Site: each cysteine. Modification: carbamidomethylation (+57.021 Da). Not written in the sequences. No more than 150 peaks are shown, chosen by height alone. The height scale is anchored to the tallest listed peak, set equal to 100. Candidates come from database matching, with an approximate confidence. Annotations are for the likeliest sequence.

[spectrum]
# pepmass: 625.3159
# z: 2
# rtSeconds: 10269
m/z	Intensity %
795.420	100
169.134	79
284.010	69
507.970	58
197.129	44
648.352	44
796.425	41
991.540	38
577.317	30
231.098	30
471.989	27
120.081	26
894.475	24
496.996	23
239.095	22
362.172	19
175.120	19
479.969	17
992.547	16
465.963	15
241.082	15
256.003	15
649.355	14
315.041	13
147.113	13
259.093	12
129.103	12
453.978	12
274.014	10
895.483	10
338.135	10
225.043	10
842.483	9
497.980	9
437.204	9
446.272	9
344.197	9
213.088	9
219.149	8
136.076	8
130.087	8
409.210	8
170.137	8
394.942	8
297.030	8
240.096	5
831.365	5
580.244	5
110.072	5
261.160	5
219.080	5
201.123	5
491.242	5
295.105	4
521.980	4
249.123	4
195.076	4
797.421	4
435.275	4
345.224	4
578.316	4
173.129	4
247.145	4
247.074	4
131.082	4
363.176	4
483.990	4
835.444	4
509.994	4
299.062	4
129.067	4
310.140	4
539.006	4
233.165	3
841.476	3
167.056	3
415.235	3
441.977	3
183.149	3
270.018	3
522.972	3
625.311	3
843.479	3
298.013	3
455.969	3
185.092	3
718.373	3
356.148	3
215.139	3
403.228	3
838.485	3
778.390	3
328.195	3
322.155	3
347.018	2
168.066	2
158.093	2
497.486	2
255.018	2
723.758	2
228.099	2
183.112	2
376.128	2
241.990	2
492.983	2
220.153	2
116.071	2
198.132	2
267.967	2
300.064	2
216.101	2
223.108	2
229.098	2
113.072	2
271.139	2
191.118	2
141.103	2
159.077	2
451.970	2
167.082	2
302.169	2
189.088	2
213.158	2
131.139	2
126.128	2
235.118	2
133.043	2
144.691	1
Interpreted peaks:
175.12 y1
345.22 y3
446.27 y4
577.32 y5
648.35 y6
795.42 y7
894.48 y8
991.54 y9
259.09 b2
356.15 b3
158.09 y1-NH3
328.20 y3-NH3
778.39 y7-NH3
241.08 b2-H2O
338.14 b3-H2O
437.20 b4-H2O
231.10 a2
344.20 int(PVF)
415.24 int(PVFA)
120.08 imm. F
578.32 y5 M+1
649.36 y6 M+1
796.43 y7 M+1
895.48 y8 M+1
992.55 y9 M+1
Shortlist:
1) EQ[Deamidated]PVFAMTGLR, probability 99%
Chemical formula: C55H88N14O17S
Calculated mass: 1248.6173 Da
Precursor mass error: -0.0 ppm
Intensity explained: 38%
Source protein: Acylglycerol kinase, mitochondrial (AGK, Q53H12)
Position in protein: 200-210
Species: Homo sapiens

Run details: The sample was prepared from Homo sapiens. Protein cleavage by trypsin. Fragmentation | HCD.